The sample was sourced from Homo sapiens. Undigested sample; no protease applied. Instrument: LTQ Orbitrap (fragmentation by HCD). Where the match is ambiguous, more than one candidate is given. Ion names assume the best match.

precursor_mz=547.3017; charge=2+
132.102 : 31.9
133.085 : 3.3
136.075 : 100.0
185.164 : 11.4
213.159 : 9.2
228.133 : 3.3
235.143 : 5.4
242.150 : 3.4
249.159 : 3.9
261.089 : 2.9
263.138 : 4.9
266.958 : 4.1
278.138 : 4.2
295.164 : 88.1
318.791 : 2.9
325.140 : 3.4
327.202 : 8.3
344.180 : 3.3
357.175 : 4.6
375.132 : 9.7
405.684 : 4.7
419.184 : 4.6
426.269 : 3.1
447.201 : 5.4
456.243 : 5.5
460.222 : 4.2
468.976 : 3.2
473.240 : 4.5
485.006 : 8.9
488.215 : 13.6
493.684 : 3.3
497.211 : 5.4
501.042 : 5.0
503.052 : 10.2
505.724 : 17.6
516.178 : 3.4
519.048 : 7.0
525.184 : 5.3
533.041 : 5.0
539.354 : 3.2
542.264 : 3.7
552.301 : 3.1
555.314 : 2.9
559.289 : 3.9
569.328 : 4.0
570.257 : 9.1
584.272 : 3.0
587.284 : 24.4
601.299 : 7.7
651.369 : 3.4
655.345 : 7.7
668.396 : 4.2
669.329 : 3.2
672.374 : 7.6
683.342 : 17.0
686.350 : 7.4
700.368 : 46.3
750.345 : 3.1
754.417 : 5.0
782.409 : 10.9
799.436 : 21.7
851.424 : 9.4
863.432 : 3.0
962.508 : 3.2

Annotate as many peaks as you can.
132.10 (y1), 136.08 (immonium Y), 185.16 (a2), 213.16 (b2), 228.13 (internal NI), 235.14 (internal VY-28), 261.09 (internal ME), 263.14 (internal VY), 295.16 (y2), 327.20 (internal NIV), 357.18 (internal ENI), 375.13 (internal MEN), 456.24 (internal ENIV), 473.24 (b4), 488.22 (internal LMEN), 559.29 (a5), 570.26 (b5-17), 587.28 (b5), 672.37 (a6), 683.34 (b6-17), 700.37 (b6), 782.41 (b7-17), 799.44 (b7), 863.43 (y7-18)

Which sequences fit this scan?
1) VLMENIVYL - high, 99%

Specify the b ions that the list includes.
b2, b4, b5, b6 and b7.

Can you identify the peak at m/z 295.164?
m/z: 295.164 | Ion: y2 | Description: the last 2 residues (YL), charge 1+

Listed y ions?
y1 and y2.

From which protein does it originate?
Leucine--tRNA ligase, cytoplasmic (LARS1, Q9P2J5), residues 1019 to 1027.